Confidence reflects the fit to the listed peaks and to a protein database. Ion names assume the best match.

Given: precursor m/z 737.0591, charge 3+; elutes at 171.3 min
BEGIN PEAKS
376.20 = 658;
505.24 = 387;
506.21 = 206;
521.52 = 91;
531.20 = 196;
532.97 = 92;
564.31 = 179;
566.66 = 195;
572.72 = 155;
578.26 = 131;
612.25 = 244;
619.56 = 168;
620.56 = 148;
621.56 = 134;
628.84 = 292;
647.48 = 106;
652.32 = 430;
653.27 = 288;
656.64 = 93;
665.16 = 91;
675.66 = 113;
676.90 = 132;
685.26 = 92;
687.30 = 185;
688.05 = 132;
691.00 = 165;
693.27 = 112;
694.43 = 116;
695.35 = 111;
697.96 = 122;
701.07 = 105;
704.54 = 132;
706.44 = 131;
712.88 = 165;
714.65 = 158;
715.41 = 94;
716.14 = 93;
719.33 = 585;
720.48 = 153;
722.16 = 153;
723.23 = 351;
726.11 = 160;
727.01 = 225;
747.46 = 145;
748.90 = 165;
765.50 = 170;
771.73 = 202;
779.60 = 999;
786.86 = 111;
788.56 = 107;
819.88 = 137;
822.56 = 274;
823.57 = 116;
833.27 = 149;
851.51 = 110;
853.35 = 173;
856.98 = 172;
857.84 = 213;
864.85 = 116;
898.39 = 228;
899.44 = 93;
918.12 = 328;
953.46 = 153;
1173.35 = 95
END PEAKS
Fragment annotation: 779.60 -> b(16)(2+); 376.20 -> y(1); 652.32 -> y(3); 505.24 -> y(2); 723.23 -> b(15)(2+); 628.84 -> b(13)(2+); 822.56 -> y(5); 898.39 -> b(9); 765.50 -> y(4); 748.90 -> y(12)(2+); 712.88 -> y(11)(2+); 953.46 -> y(6); 694.43 -> b(14)(2+); 823.57 -> y(5) M+1; 899.44 -> b(9) M+1
Assignment: VPSTEAEALASSLMGLFEK[TMT6plex]
Assignment confidence: 0.99
Mods: a TMT 6/10/11-plex tag on K19; Elemental formula: C95[13C]4H162N21[15N]O32S; Calculated monoisotopic mass: 2208.1551 Da; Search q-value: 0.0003; Protein: Rab GDP dissociation inhibitor beta (GDI2, P50395); Position in protein: 119-137; Species: Homo sapiens; Measured neutral mass: 2208.155 Da; Residues whose order the peaks leave open: V1-E7, A10-L13

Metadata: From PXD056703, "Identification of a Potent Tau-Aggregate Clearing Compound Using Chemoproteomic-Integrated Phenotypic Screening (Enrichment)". This one is from Homo sapiens. Experimental condition: strain: SH-SY5Y; material: cell lysate; extract: streptavidin enrichment of probe-labelled proteins. Digest: trypsin. These are CID spectra acquired on Orbitrap Fusion Lumos. Expect fragment mass errors of up to 0.5 m/z.